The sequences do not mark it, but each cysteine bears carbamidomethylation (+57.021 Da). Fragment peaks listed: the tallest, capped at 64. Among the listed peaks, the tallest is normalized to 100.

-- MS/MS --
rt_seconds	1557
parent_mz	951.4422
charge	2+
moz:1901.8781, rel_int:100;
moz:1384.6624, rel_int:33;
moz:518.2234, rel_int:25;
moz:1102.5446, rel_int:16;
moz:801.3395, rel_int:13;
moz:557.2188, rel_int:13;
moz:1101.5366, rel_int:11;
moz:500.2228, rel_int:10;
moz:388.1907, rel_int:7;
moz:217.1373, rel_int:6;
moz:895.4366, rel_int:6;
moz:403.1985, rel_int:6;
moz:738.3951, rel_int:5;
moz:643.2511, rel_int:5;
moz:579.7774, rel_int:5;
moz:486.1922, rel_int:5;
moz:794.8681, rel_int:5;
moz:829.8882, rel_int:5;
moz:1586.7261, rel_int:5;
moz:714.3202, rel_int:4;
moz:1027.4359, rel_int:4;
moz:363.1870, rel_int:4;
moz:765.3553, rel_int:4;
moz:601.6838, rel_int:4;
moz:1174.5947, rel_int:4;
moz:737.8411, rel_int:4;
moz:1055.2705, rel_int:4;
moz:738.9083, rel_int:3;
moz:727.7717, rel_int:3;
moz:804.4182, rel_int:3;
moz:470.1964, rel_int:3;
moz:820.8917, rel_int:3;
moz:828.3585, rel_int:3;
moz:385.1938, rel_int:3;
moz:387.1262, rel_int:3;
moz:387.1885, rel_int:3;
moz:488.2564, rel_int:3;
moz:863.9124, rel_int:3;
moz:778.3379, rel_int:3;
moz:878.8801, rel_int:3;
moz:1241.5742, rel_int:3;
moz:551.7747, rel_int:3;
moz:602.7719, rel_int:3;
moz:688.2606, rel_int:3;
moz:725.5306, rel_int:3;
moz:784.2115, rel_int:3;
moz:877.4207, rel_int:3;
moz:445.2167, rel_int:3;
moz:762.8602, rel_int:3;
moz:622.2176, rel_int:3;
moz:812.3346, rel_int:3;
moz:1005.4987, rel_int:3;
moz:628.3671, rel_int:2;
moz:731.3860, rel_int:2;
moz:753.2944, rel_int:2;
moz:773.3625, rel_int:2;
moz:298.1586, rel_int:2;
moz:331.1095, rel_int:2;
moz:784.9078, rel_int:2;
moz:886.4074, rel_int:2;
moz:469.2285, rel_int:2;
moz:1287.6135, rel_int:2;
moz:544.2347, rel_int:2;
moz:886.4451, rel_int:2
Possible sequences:
1) MIASDPDAPEATDEQLAK (strong, 90%)
Chemical formula: C79H128N20O32S
Precursor error: -1.4 ppm
Matched intensity: 57%
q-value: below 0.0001
Protein's organism: Brucella abortus
Neutral mass: 1900.870 Da
Residues whose order the peaks leave open: M1-A3, D7-A8, P9-E10, T12-K18
Fragment assignments: 804.42 y7; 1101.54 y10; 1287.61 y12; 1384.66 y13; 1586.73 y15; 403.20 b4; 518.22 b5; 801.34 b8; 1027.44 b10; 877.42 y17-NH3++; 298.16 b3-H2O; 385.19 b4-H2O; 500.22 b5-H2O; 217.14 a2; 1901.88 p; 387.19 int(IASD); 643.25 int(PEATDE)

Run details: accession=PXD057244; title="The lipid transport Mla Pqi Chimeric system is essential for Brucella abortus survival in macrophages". This one is from Brucella abortus. The sample: material: cell lysate; extract: Strep-tag affinity pull-down of MpcA (MagStrep XT beads). Enzymatic digestion was performed using trypsin. Recorded on timsTOF Pro.